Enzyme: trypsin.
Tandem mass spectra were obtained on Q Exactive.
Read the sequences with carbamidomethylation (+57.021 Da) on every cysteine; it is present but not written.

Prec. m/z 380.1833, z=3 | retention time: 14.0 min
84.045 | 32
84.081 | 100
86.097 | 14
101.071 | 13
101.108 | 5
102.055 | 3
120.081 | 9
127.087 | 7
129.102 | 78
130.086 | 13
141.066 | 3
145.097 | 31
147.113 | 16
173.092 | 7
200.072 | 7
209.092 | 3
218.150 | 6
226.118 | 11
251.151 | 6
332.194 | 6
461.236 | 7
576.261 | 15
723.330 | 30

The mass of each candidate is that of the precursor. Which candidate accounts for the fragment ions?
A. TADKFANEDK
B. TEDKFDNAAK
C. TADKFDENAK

Answer C: TADKFDENAK.

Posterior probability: 99%
Fragment annotation: immonium E-18 84.05, immonium K-17 84.08, immonium K 101.11, immonium E 102.06, immonium F 120.08, y1-18 129.10, y1-17 130.09, a2 145.10, y1 147.11, b2 173.09, y2 218.15, y3 332.19, y4 461.24, y5 576.26, y6 723.33